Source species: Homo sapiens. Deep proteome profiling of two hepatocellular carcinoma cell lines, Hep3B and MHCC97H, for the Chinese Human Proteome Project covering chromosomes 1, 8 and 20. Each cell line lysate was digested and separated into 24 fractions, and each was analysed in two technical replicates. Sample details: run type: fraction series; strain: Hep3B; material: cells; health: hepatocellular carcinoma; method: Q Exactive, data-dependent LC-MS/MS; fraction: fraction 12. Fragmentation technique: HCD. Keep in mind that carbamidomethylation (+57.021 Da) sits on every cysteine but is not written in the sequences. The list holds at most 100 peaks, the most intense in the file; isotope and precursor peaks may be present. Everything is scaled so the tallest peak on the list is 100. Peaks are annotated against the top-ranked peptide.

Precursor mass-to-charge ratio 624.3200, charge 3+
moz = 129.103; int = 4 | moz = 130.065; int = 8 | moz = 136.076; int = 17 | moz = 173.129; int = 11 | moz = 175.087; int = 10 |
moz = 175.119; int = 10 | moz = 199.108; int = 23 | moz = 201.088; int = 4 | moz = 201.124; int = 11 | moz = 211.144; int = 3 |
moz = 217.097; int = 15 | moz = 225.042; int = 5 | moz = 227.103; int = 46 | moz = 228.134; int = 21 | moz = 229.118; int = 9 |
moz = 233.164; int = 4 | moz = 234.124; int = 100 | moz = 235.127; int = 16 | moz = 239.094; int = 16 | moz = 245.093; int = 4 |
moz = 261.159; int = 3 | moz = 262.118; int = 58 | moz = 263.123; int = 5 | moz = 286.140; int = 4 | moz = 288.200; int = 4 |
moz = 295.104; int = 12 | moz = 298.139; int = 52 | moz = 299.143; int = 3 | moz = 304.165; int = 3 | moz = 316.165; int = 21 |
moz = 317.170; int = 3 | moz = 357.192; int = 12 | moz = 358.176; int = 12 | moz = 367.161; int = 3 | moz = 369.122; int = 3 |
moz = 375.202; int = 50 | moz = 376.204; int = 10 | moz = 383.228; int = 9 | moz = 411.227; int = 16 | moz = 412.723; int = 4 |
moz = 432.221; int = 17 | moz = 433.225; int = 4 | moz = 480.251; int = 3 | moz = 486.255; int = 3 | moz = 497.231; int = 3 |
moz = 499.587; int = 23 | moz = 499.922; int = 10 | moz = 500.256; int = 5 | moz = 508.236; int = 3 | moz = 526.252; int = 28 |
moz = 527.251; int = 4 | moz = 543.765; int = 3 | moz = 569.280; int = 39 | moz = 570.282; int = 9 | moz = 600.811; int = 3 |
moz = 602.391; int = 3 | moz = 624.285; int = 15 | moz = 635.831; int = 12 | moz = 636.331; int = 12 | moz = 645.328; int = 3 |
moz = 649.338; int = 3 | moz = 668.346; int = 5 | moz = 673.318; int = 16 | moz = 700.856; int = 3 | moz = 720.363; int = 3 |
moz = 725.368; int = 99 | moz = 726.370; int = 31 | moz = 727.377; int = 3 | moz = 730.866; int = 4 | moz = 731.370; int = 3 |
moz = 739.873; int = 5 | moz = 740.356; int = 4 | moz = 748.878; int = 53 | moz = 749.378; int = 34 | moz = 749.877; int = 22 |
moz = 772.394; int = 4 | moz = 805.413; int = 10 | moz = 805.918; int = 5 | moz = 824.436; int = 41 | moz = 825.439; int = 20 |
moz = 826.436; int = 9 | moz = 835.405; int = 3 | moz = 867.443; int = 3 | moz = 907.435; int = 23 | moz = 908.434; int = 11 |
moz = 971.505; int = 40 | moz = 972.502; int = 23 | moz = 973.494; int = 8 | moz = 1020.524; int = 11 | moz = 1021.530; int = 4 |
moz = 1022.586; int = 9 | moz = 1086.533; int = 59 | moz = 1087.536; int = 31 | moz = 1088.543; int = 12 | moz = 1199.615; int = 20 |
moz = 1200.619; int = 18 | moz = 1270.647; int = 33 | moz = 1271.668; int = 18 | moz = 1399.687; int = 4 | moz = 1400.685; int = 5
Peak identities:
y1 +R	175.119
y2 +E	304.165
y3 +Q	432.221
y4 +H	569.280
y5 +V	668.346
y6 +G	725.368
y7 +V	824.436
y7^2	412.723
y8 +F	971.505
y8^2	486.255
y9 +D	1086.533
y9^2	543.765
y10 +L	1199.615
y11 +A	1270.647
y11^2	635.831
y12 +E	1399.687
y13^2 +P	748.878
y13^3	499.587
y14^2 +L	805.413
b2 +NF	262.118
b3 +L	375.202
b13^2	720.363
y13-18^2	739.873
y13-17^2	740.356
b2-17	245.093
b3-18	357.192
b3-17	358.176
a2	234.124
int. PE-28	199.108
int. EA	201.088
int. LD-28	201.124
int. LP	211.144
int. PE	227.103
int. LD	229.118
int. FL-28	233.164
int. FL	261.159
int. PEA	298.139
int. PEALD	526.252
int. PEALDF	673.318
a2+i	235.127
b2+i	263.123
int. PEA+i	299.143
b3+i	376.204
y3+i	433.225
y13^3+i	499.922
y13^3+2i	500.256
int. PEALD+i	527.251
y4+i	570.282
y11^2+i	636.331
y6+i	726.370
y6+2i	727.377
y13^2+i	749.378
y13^2+2i	749.877
y14^2+i	805.918
y7+i	825.439
y7+2i	826.436
y8+i	972.502
y9+i	1087.536
y9+2i	1088.543
y10+i	1200.619
y12+i	1400.685
Ranked matches: {"NFLPEALDFVGVHQER": "99%"}
Formula: C85H127N23O25; Error: +0.4 ppm; Matched intensity: 79%; Bond coverage: 14 of 15; Organism: Homo sapiens; Observed mass: 1869.938 Da